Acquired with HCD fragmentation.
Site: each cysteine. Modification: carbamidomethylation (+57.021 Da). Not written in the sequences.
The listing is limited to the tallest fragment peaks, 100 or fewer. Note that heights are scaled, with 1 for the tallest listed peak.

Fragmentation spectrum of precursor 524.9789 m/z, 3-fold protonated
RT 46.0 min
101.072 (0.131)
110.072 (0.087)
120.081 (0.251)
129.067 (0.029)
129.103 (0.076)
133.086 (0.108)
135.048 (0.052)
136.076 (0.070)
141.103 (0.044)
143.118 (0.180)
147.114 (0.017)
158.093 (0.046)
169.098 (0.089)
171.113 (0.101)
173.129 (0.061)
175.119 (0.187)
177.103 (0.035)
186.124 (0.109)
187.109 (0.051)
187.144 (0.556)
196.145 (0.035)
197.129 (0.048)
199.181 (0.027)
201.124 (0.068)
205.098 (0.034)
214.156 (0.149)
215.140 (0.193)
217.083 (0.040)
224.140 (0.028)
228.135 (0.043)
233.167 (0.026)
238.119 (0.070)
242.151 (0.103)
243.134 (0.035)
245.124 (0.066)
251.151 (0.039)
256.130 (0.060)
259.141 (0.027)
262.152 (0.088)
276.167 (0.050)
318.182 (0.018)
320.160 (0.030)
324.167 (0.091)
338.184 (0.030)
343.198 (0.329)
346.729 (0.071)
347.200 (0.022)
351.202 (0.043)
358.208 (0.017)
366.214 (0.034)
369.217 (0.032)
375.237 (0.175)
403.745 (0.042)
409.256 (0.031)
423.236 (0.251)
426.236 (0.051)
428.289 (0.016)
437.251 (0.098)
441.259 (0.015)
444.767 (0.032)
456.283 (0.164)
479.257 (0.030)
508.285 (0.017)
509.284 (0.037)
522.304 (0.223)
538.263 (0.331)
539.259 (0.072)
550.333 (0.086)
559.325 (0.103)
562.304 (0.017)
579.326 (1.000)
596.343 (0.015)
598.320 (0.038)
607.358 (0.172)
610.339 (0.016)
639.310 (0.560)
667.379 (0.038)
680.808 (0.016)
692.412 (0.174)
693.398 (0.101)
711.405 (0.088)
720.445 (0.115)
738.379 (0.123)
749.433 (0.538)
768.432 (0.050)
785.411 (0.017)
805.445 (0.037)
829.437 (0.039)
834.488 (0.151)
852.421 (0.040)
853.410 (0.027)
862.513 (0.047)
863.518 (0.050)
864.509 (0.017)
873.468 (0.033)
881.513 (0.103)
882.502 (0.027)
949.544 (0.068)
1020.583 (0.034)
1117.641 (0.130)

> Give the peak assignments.
579.326 y5
187.144 a2
749.433 y7
343.198 b3
120.081 imm F
522.304 y4
215.140 b2
175.119 y1
143.118 int LG-CO
375.237 y3
692.412 y6
607.358 y12-NH3^2+
456.283 b4
214.156 int IQ-CO
101.072 imm Q
1117.641 y11
881.513 b9
559.325 y11^2+
242.151 int IQ
693.398 b7-H2O
171.113 int LG
169.098 int PA
711.405 b7
262.152 y2
238.119 int PAS-H2O
201.124 int SL
949.544 y9
245.124 y2-NH3
173.129 int SL-CO
256.130 int PAS
426.236 int PASLG
863.518 y8 isotope
197.129 b2-H2O
862.513 y8
158.093 y1-NH3
141.103 int PA-CO
228.135 int GLG
177.103 int GF-CO
205.098 int GF
366.214 y7-H2O^2+
1020.583 y10
369.217 int IPAS
318.182 int LGF
358.208 y3-NH3
562.304 y5-NH3
428.289 a4

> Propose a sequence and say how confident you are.
1) TIQIPASLGLGFISR - 99%